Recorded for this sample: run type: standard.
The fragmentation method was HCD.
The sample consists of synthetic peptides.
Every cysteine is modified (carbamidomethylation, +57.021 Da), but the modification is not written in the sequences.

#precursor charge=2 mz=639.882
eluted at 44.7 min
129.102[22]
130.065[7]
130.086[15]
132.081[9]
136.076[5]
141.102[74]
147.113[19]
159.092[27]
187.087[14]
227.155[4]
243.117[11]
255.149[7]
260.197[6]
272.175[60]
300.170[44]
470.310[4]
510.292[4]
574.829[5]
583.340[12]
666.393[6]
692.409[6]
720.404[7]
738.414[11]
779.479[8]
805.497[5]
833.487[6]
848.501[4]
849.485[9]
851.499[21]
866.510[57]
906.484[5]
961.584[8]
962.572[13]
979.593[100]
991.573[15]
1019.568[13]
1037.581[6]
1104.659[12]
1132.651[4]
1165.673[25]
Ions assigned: [(147.113, "y1"), (260.197, "y2"), (510.292, "y4"), (666.393, "y5"), (779.479, "y6"), (866.510, "y7"), (979.593, "y8"), (1165.673, "y9"), (583.340, "y9(2+)"), (300.170, "b2"), (1019.568, "b8"), (1132.651, "b9"), (129.102, "y1-H2O"), (130.086, "y1-NH3"), (848.501, "y7-H2O"), (849.485, "y7-NH3"), (961.584, "y8-H2O"), (962.572, "y8-NH3"), (574.829, "y9-NH3(2+)"), (272.175, "a2"), (991.573, "a8"), (1104.659, "a9"), (470.310, "internal-LSLR"), (136.076, "imm. Y"), (159.092, "imm. W")]
Rank 1: IWLSLRSYLK (prob. 99%)
Elemental formula: C62H99N15O14 | Calculated monoisotopic mass: 1277.7496 Da | Matched intensity: 72% | Measured neutral mass: 1277.749 Da | Stretches of unproven order: S7-Y8